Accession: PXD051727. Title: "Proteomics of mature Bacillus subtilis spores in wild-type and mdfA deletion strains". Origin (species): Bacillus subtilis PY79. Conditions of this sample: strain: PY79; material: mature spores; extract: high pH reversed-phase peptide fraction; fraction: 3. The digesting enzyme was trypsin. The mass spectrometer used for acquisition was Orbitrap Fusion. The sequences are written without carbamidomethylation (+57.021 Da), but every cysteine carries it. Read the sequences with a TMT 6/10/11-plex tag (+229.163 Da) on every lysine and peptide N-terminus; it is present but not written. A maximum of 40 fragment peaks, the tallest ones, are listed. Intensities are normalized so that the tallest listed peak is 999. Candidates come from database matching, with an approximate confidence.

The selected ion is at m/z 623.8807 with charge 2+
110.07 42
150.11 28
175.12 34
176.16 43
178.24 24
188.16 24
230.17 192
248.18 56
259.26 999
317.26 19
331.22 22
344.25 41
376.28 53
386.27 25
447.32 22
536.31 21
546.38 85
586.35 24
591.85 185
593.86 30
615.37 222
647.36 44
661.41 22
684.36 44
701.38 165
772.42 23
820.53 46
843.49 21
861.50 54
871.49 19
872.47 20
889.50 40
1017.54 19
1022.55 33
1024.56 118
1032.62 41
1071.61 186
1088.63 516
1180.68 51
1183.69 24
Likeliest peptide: RAEDVAK (very high)
Elemental formula: C48[13C]8H97N13[15N]2O16
Calculated monoisotopic mass: 1245.7447 Da
Mass error: +1.7 ppm
Matched intensity: 26%
Bonds covered: 5 of 6
Protein: Small ribosomal subunit protein uS5 (rpsE, P21467)
Location: 149-155
Organism: Bacillus subtilis
Neutral mass: 1245.747 Da
Residues the ladder does not order: A2-E3
Annotated peaks: 615.37 (parent-NH3++), 230.17 (whole tag), 701.38 (b4), 546.38 (y3), 861.50 (y6), 376.28 (y1), 684.36 (b4-NH3), 386.27 (b1), 586.35 (b3), 447.32 (y2), 661.41 (y4), 843.49 (y6-H2O), 871.49 (b6)